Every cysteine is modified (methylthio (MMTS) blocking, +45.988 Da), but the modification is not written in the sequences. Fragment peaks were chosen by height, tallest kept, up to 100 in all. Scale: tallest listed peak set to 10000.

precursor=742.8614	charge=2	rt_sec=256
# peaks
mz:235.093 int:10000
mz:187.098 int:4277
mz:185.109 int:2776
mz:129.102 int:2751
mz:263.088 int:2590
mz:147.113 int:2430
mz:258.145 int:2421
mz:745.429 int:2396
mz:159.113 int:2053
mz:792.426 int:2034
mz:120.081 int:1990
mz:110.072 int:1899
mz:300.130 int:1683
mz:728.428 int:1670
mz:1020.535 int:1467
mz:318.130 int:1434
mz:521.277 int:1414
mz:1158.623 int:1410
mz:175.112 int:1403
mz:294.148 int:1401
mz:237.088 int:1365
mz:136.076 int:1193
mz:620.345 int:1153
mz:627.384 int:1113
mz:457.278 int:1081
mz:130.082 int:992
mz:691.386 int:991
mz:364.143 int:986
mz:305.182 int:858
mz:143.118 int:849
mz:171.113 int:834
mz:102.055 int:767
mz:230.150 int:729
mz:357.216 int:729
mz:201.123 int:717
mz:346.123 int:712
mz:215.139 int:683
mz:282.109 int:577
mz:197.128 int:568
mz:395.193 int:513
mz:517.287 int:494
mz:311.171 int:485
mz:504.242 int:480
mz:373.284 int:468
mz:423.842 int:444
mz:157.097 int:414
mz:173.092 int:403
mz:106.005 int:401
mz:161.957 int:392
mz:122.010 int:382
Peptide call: CITTDLTAVNLM(+15.99)K
Est. probability: 0.99
Modifications: oxidation on M12 | Calculated monoisotopic mass: 1483.7085 Da | Error: -0.1 ppm | Intensity explained: 49% | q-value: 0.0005 | Stretches of unproven order: C1-I2, D5-L6, N10-L11
Peaks accounted for: 147.113 (y1), 294.148 (y2), 521.277 (y4), 620.345 (y5), 691.386 (y6), 792.426 (y7), 1020.535 (y9), 263.088 (b2), 364.143 (b3), 129.102 (y1-H2O), 230.150 (y2-CH4SO), 457.278 (y4-CH4SO), 504.242 (y4-NH3), 627.384 (y6-CH4SO), 728.428 (y7-CH4SO), 346.123 (b3-H2O), 122.010 (a1), 235.093 (a2), 318.130 (int(TTD))

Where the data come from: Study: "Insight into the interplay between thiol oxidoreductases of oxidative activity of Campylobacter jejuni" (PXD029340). The biological material was derived from Campylobacter jejuni subsp. jejuni 81116. Experimental condition: strain: 81116; genome: CP000814; material: cells; extract: periplasmic proteins (osmotic shock, TCA precipitation); medium: BHI with 5% fetal bovine serum; time: 16-18 h; setting: microaerobic, 37 °C. Digestion of the proteins employed trypsin. Instrument of acquisition: Q Exactive.